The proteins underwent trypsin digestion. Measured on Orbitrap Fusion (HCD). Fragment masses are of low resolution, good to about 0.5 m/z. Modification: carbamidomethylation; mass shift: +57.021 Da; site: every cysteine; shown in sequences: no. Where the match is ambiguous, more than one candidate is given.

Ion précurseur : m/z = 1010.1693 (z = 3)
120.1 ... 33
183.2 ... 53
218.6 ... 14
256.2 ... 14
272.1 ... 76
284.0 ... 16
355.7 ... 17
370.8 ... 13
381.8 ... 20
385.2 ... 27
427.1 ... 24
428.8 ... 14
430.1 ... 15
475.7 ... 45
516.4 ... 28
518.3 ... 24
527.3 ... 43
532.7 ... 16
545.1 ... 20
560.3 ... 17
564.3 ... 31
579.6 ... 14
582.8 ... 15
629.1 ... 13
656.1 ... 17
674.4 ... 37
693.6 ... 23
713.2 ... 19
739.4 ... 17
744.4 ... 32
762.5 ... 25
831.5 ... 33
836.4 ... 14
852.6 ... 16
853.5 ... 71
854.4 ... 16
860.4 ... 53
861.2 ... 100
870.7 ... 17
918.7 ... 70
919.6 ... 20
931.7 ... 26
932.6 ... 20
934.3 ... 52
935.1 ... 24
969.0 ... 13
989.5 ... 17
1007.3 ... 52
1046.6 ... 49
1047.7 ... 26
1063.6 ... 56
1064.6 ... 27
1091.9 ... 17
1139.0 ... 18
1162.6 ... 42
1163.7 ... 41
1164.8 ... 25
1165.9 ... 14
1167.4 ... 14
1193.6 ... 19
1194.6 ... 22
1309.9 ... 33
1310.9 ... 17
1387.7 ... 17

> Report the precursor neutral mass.
M = (m/z − 1.00728) × 3 = 3027.486 Da.

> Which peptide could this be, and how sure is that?
HLTVIECPIVFPGENEFGASSIDMLPR, probability 0.99

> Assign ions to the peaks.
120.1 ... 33 F immonium
183.2 ... 53 unknown
218.6 ... 14 unknown
256.2 ... 14 unknown
272.1 ... 76 y2
284.0 ... 16 unknown
355.7 ... 17 unknown
370.8 ... 13 unknown
381.8 ... 20 unknown
385.2 ... 27 y3
427.1 ... 24 unknown
428.8 ... 14 unknown
430.1 ... 15 unknown
475.7 ... 45 b8++
516.4 ... 28 y4
518.3 ... 24 unknown
527.3 ... 43 unknown
532.7 ... 16 b9++
545.1 ... 20 unknown
560.3 ... 17 unknown
564.3 ... 31 b5
579.6 ... 14 unknown
582.8 ... 15 unknown
629.1 ... 13 unknown
656.1 ... 17 unknown
674.4 ... 37 unknown
693.6 ... 23 b6
713.2 ... 19 unknown
739.4 ... 17 unknown
744.4 ... 32 y6
762.5 ... 25 unknown
831.5 ... 33 y7
836.4 ... 14 unknown
852.6 ... 16 unknown
853.5 ... 71 b7
854.4 ... 16 b7 13C
860.4 ... 53 y16++
861.2 ... 100 unknown
870.7 ... 17 unknown
918.7 ... 70 b16++ or y8
919.6 ... 20 unknown
931.7 ... 26 unknown
932.6 ... 20 unknown
934.3 ... 52 y17++
935.1 ... 24 unknown
969.0 ... 13 unknown
989.5 ... 17 y9
1007.3 ... 52 unknown
1046.6 ... 49 y10
1047.7 ... 26 y10 13C
1063.6 ... 56 b9
1064.6 ... 27 b9 13C
1091.9 ... 17 unknown
1139.0 ... 18 unknown
1162.6 ... 42 b10
1163.7 ... 41 unknown
1164.8 ... 25 unknown
1165.9 ... 14 unknown
1167.4 ... 14 unknown
1193.6 ... 19 y11
1194.6 ... 22 unknown
1309.9 ... 33 b11
1310.9 ... 17 b11 13C
1387.7 ... 17 unknown

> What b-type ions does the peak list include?
b5, b6, b7, b8, b9, b10 and b11.

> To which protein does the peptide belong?
Uncharacterized protein (TK0001_4918, A0A2N9AW06), residues 7 to 33; the same sequence is also encoded elsewhere (other genes: 1).